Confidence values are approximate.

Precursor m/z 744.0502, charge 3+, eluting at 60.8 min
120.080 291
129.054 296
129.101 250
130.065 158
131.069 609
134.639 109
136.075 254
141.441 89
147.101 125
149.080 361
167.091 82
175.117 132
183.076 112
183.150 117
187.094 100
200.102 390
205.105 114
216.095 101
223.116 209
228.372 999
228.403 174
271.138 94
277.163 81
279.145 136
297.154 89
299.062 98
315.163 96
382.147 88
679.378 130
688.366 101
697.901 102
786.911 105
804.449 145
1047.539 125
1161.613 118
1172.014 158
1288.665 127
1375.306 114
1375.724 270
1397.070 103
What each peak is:
y1 +R	175.117
y7	804.449
y9 +NE	1047.539
y12 +GAL	1288.665
y13 +S	1375.724
y13^2	688.366
b2 +AQ	200.102
b3 +A	271.138
b2-NH3	183.076
int SGA	216.095
int VSGA	315.163
Sequence: AQAELENVSGALNEAESKTIR
Estimated confidence: 0.90
Mass error: +2.3 ppm
Share of listed intensity explained: 23%
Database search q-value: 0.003
Measured neutral mass: 2229.129 Da

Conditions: The study covers Homo sapiens and Mus musculus. Conditions of this sample: material: differentiated dopaminergic neurons. The digest was prepared with trypsin. For these measurements the instrument was Orbitrap Exploris 480 and fragmentation was done by HCD.